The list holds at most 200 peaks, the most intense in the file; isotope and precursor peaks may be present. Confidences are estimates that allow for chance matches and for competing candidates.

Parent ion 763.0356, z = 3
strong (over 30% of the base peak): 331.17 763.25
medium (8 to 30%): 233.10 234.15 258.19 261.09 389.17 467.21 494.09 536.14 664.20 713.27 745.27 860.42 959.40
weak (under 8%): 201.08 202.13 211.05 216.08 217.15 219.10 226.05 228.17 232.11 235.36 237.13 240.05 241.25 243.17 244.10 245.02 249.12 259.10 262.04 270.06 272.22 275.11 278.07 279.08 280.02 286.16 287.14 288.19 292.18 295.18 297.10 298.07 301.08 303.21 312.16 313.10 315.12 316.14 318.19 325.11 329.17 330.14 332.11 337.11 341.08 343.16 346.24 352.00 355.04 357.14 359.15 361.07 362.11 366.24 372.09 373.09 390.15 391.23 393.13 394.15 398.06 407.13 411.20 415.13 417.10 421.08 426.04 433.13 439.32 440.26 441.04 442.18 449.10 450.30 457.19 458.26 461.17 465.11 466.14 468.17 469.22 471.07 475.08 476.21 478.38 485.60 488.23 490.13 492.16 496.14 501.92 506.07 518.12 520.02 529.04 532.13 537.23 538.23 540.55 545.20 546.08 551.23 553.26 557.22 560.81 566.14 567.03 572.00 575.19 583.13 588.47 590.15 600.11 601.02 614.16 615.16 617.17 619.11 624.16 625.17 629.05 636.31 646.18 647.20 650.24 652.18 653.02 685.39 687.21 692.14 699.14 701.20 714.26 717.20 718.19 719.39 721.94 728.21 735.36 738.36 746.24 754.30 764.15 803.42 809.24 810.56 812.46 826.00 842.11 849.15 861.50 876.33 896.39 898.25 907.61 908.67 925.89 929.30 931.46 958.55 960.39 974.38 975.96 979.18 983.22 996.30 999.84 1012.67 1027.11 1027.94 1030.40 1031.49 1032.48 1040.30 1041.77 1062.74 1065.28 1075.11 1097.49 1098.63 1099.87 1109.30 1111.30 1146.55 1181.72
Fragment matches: 331.17 y3, 494.09 y4, 625.17 y5, 738.36 y6, 896.39 y8, 1097.49 y11, 467.21 b4, 713.27 b6, 860.42 b7, 959.40 b8, 1030.40 b9, 312.16 b3-H2O, 960.39 b8 iso1, 1098.63 y11 iso1
Proposed sequence: TIDHVFFVAC(+57.02)GGSSAIMYPSK
Certainty: almost certain
Modified residues: carbamidomethylation on C10
Formula: C103H155N25O30S2
Cleavages seen: 11 of 20
Organism: Bacillus subtilis
Stretches of unproven order: T1-H4, V5-F6, G11-S13, S14-A15, P19-K21

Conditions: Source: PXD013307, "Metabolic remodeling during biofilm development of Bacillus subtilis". This sample is of Bacillus subtilis subsp. subtilis NCIB 3610 = ATCC 6051 = DSM 10 origin. Experimental condition: strain: NCIB 3610; material: pellicle biofilm cells; time: 32 h. For digestion, trypsin was used. Acquired with HCD fragmentation. Fragment tolerance: 0.5 m/z.